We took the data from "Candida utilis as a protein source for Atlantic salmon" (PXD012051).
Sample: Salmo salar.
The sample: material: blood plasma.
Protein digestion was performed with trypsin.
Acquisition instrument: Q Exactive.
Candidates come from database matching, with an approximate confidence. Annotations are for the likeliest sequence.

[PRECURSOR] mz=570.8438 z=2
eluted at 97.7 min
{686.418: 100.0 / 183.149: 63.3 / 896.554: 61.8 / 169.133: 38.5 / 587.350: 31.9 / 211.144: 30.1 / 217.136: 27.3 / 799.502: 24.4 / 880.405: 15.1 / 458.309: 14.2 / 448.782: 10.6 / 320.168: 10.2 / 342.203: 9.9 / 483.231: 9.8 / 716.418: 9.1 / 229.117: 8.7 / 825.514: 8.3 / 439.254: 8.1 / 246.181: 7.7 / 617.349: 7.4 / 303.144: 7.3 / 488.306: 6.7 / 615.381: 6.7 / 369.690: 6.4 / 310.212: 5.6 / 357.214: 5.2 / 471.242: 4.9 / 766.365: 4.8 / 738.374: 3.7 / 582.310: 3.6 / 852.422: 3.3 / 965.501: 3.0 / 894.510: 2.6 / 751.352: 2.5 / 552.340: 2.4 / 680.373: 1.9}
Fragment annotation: {"458.31": "y(4)", "587.35": "y(5)", "686.42": "y(6)", "799.50": "y(7)", "896.55": "y(8)", "448.78": "y(8)^2+", "217.14": "a(2)", "183.15": "int PI-CO", "211.14": "int PI", "229.12": "int VE", "310.21": "int PIV", "342.20": "int IVE", "439.25": "int PIVE", "552.34": "int PIVEI"}
Candidate: LMPIVEIVRA
How sure: 0.99
Could also be: nothing close
Modifications: none | Calculated monoisotopic mass: 1139.6737 Da | Matched intensity: 70% | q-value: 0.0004 | Measured neutral mass: 1139.673 Da | Cleavage: one end was not made by the enzyme